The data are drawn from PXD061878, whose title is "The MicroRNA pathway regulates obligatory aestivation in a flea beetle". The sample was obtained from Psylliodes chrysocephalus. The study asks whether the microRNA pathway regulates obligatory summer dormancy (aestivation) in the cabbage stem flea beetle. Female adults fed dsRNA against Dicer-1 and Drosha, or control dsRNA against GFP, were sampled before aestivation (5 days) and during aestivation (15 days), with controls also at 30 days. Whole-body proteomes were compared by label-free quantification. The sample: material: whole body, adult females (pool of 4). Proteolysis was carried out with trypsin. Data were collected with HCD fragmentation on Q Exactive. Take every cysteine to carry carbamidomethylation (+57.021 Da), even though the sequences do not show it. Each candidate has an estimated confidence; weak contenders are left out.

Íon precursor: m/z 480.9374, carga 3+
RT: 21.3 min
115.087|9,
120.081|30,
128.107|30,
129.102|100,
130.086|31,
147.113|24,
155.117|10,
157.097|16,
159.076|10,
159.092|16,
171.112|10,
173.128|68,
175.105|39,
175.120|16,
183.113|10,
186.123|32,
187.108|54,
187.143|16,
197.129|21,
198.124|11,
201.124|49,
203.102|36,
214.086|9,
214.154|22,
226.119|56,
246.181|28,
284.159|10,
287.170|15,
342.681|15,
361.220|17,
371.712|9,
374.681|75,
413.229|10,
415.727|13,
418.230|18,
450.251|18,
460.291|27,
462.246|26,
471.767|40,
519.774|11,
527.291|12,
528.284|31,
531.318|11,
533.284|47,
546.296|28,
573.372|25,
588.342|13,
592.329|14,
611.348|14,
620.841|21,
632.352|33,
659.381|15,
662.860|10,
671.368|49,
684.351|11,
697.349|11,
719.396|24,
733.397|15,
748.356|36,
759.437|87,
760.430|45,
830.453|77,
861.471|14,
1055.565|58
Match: VTGKPQPTVAWTR
Confidence: 0.99
PTMs: none | Elemental formula: C65H105N19O18 | Cleavages seen: 10 of 12 | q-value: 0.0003 | Protein: Titin (PSYICH_LOCUS13344, A0A9P0D1M7) | Residues: 84-96 | Species: Psylliodes chrysocephalus | Precursor neutral mass: 1439.790 Da
Explained peaks: 159.092 = W immonium, 173.128 = a2+, 175.120 = y1+, 183.113 = b2-H2O+, 201.124 = b2+, 287.170 = internal-TGK, 415.727 = y7++, 462.246 = y3+, 519.774 = y9-NH3++, 528.284 = y9++, 533.284 = y4+, 592.329 = y10++, 611.348 = b6+, 620.841 = y11++, 632.352 = y5+, 662.860 = y12-NH3++, 671.368 = y12++, 733.397 = y6+, 830.453 = y7+, 1055.565 = y9+
Probable co-eluting peptide: TTGEIVSVR, charge 2, m/z 481.27; its peaks: 203.102 = b2+, 361.220 = y3+, 460.291 = y4+, 573.372 = y5+, 759.437 = y7+